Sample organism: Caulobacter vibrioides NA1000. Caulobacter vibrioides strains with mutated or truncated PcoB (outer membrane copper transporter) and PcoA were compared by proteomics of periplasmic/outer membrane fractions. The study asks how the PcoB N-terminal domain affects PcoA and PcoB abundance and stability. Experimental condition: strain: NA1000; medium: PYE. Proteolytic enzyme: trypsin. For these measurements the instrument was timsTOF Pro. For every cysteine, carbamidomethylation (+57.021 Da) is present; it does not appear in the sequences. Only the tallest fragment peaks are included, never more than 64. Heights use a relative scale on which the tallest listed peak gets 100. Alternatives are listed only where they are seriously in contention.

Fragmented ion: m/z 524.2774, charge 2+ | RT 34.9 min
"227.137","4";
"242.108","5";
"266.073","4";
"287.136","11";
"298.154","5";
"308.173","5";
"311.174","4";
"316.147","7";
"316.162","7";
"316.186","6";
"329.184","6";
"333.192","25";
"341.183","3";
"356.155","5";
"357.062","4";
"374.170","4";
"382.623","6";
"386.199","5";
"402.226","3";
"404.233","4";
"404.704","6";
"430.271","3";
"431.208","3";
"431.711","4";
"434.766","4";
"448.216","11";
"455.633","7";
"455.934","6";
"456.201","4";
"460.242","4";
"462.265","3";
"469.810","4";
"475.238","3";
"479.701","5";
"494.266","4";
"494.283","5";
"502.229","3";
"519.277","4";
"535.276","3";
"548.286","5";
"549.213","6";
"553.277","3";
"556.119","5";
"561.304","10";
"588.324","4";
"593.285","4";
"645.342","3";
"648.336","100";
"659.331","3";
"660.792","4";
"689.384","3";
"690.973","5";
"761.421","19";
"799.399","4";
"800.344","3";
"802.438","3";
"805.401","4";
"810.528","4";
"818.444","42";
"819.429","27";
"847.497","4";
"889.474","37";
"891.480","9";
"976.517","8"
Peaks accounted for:
| m/z | ion |
|---|---|
| 333.192 | y2 |
| 448.216 | y3 |
| 561.304 | y4 |
| 648.336 | y5 |
| 761.421 | y6 |
| 818.444 | y7 |
| 889.474 | y8 |
| 976.517 | y9 |
| 287.136 | b4 |
| 316.162 | y2-NH3 |
| 329.184 | SAGI internal |
| 502.229 | SIDW internal |
Assignment: ASAGISIDWK
ID confidence: 99%
Chemical formula: C47H74N12O15
Monoisotopic mass: 1046.5397 Da
Precursor mass error: +0.6 ppm
Matched intensity: 53%
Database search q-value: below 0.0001
Order taken from the database: W9-K10